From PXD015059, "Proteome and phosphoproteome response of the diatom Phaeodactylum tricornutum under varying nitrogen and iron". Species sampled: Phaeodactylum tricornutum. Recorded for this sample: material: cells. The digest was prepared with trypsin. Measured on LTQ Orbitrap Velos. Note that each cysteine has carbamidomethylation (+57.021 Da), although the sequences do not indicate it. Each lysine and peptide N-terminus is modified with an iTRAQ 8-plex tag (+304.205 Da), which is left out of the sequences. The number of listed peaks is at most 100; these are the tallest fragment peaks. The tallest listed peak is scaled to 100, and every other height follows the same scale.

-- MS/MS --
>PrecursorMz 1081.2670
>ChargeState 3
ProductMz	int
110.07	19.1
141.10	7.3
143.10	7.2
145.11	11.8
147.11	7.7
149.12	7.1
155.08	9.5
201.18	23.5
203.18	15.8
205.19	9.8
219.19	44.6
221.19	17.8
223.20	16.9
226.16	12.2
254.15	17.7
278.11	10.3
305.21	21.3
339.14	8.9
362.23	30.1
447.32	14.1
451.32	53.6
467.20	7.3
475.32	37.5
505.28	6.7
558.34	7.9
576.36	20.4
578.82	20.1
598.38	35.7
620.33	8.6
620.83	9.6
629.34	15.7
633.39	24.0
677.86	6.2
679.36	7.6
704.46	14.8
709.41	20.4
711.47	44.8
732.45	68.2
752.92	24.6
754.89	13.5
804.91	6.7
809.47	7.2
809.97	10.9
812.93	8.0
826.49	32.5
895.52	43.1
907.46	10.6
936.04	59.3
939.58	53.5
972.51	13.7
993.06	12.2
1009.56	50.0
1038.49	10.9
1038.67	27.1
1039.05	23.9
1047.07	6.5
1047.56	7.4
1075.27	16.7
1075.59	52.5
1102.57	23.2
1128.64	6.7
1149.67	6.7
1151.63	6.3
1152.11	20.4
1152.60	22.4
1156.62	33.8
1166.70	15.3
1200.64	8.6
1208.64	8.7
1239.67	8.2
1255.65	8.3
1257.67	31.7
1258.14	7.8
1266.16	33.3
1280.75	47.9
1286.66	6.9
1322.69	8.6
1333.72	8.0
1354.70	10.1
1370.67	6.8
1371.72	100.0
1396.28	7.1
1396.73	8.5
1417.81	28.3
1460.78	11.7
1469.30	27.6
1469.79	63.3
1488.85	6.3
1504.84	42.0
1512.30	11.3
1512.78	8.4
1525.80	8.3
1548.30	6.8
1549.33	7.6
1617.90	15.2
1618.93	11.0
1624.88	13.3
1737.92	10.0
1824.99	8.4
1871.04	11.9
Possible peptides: {"GLTGVYNFTNPGVISHNQVLDLFK": "99%"}
Precursor mass error: +1.1 ppm
Matched intensity: 70%
Cleavages seen: 22 of 23
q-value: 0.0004
Protein's organism: Phaeodactylum tricornutum
Peak annotations: y1 +K = 451.32, y2 +F = 598.38, y3 +L = 711.47, y4 +D = 826.49, y5 +L = 939.58, y6 +V = 1038.67, y7 +Q = 1166.70, y8 +N = 1280.75, y9 +H = 1417.81, y9²⁺ = 709.41, y10 +S = 1504.84, y10²⁺ = 752.92, y11 +I = 1617.90, y11²⁺ = 809.47, y14 +PGV = 1871.04, y14²⁺ = 936.04, y15²⁺ +N = 993.06, y19²⁺ = 1255.65, y21²⁺ +GV = 1333.72, b1 +G = 362.23, b2 +L = 475.32, b3 +T = 576.36, b4 +G = 633.39, b5 +V = 732.45, b6 +Y = 895.52, b7 +N = 1009.56, b8 +F = 1156.62, b9 +T = 1257.67, b10 +N = 1371.72, b12 +PG = 1525.80, b13 +V = 1624.88, b14 +I = 1737.92, b15 +S = 1824.99, b18²⁺ +HNQ = 1102.57, b19²⁺ +V = 1152.11, b20²⁺ +L = 1208.64, b21²⁺ +D = 1266.16, b22²⁺ +L = 1322.69, y7-NH3 = 1149.67, b9-H2O = 1239.67, b10-NH3 = 1354.70, b16-H2O²⁺ = 972.51, a2 = 447.32, a5 = 704.46, a8 = 1128.64, prec-H2O³⁺ = 1075.27, prec-NH3³⁺ = 1075.59, int. PG = 155.08, int. PGV = 254.15, int. YN = 278.11, int. SHN = 339.14, int. SHNQ = 467.20, immonium H = 110.07, tag ion = 305.21, y11²⁺ isotope = 809.97